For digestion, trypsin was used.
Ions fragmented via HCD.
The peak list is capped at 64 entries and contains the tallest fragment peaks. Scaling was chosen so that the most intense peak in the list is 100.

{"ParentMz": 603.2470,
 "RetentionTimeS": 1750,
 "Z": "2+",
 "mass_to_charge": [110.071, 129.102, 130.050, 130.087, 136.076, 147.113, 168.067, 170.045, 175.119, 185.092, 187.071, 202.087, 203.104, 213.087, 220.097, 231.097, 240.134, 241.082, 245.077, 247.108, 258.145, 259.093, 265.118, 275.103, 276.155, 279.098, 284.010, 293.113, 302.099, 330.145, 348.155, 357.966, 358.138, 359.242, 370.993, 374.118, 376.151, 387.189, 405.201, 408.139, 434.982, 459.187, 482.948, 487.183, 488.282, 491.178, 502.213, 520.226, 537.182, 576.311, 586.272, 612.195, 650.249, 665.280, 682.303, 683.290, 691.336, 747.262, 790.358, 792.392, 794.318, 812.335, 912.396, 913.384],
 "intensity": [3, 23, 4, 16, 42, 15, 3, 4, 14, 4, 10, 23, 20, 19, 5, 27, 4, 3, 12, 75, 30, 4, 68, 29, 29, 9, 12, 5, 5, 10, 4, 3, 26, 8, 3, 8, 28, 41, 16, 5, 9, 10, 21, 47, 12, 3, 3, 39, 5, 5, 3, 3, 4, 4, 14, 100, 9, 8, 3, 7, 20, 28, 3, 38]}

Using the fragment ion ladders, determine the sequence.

The uncharged mass of the precursor at m/z 603.2470 (2+) is 1204.479 Da.

The y series is read from the C-terminus and starts from water plus a proton (19.018):
y1 147.113: +128.095 = K
y2 276.155: +129.042 = E
y3 405.201: +129.046 = E
y4 520.226: +115.025 = possibly D
y5 683.290: +163.064 = Y
y6 812.335: +129.045 = E
y7 913.384: +101.049 = T
What is left from the last y ion to MH+: 292.10 = a gap that fits E + Y (order open)

Together the steps give [292.10]TEY[115.025]EEK, with each open stretch written as its mass.

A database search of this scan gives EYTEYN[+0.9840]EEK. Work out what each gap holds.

292.10 = EY (calculated 292.106)
115.025 = N[+0.9840] (calculated 115.027)
Its calculated mass is 1204.477 Da, and the precursor gives 1204.479.

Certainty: 99%
Ion assignments:
  129.102 y1-H2O+
  130.087 y1-NH3+
  136.076 Imm-Y
  147.113 y1+
  203.104 int TE-CO
  213.087 int TE-H2O
  231.097 int TE
  241.082 int EE-H2O
  245.077 int N[+0.9840]E
  258.145 y2-H2O+
  259.093 int EE
  265.118 a2+
  275.103 b2-H2O+
  276.155 y2+
  279.098 int YN[+0.9840]
  293.113 b2+
  374.118 int N[+0.9840]EE
  376.151 b3-H2O+
  387.189 y3-H2O+
  405.201 y3+
  408.139 int EYN[+0.9840]
  502.213 y4-H2O+
  520.226 y4+
  537.182 int EYN[+0.9840]E
  665.280 y5-H2O+
  683.290 y5+
  794.318 y6-H2O+
  812.335 y6+
  913.384 y7+